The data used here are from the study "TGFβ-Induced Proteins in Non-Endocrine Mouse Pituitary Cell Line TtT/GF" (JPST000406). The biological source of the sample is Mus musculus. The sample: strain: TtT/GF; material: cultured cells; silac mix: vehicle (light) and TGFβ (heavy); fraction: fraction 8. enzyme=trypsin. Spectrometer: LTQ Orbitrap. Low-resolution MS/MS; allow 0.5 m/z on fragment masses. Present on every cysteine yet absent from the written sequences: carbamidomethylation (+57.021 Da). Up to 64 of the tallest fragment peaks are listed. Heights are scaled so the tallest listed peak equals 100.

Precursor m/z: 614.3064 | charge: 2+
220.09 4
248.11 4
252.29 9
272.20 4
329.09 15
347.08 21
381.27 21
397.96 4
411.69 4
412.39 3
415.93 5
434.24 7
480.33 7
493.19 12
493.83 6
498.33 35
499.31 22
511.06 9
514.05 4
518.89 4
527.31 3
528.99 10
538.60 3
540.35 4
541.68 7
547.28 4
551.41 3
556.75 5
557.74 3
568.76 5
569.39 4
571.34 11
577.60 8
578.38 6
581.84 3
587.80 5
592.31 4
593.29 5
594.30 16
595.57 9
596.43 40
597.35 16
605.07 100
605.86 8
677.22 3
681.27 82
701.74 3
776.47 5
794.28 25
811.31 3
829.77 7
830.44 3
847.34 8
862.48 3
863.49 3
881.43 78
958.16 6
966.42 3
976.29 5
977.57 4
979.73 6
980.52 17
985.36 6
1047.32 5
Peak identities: 252.29 [y2 +AR[+6.0201]], 381.27 [y3 +E], 480.33 [y4 +V], 594.30 [y5 +N], 681.27 [y6 +S], 794.28 [y7 +L], 881.43 [y8 +S], 980.52 [y9 +V], 248.11 [b2 +CS], 347.08 [b3 +V], 434.24 [b4 +S], 547.28 [b5 +L], 847.34 [b8 +SNV], 976.29 [b9 +E], 1047.32 [b10 +A], 776.47 [y7-18], 863.49 [y8-18], 329.09 [b3-18], 830.44 [b8-17], 220.09 [a2], 605.07 [precursor-18^2+]
Suggested sequence: CSVSLSNVEAR[+6.0201] (0.99)
Modified residues: a heavy SILAC label on R11 | Molecular formula: C42[13C]6H84N16O19S | Theoretical neutral mass: 1226.6021 Da | Explained intensity: 58% | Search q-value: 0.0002 | Source protein: Cytosolic phospholipase A2 (Pla2g4a, P47713) | Measured neutral mass: 1226.598 Da | Residues whose order the peaks leave open: C1-S2